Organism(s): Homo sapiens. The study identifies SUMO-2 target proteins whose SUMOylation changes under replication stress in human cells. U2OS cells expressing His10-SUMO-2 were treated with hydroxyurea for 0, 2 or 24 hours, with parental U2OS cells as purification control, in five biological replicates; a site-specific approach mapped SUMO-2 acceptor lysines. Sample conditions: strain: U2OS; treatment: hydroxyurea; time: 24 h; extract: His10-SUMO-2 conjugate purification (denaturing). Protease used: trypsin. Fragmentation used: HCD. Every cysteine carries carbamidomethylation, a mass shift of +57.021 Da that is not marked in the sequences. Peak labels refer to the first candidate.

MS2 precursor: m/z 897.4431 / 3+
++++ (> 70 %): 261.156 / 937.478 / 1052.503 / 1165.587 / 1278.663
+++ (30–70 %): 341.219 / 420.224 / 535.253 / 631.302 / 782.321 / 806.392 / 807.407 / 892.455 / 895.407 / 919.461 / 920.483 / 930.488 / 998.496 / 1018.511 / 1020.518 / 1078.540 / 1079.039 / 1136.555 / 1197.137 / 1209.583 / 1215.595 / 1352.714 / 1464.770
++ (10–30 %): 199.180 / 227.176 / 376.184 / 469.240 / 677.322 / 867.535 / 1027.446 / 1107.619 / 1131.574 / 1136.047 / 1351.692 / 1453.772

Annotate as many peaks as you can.
- y2, 261.16
- y3, 376.18
- y7, 937.48
- y7++, 469.24
- y8, 1052.50
- y9, 1165.59
- y10, 1278.66
- y12, 1464.77
- y18++, 1078.54
- y19++, 1136.05
- y20++, 1209.58
- b4, 420.22
- b5, 535.25
- b7, 782.32
- b8, 895.41
- b21++, 1215.60
- y7-H2O, 919.46
- internal-LL-CO, 199.18
- internal-LL, 227.18
- y18++ M+1, 1079.04
- y19++ M+1, 1136.56

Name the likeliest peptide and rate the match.
  SGKFDCSIMSLSVLLDYRLEDNK - high, 99%

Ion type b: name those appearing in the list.
b4, b5, b7, b8 and b21.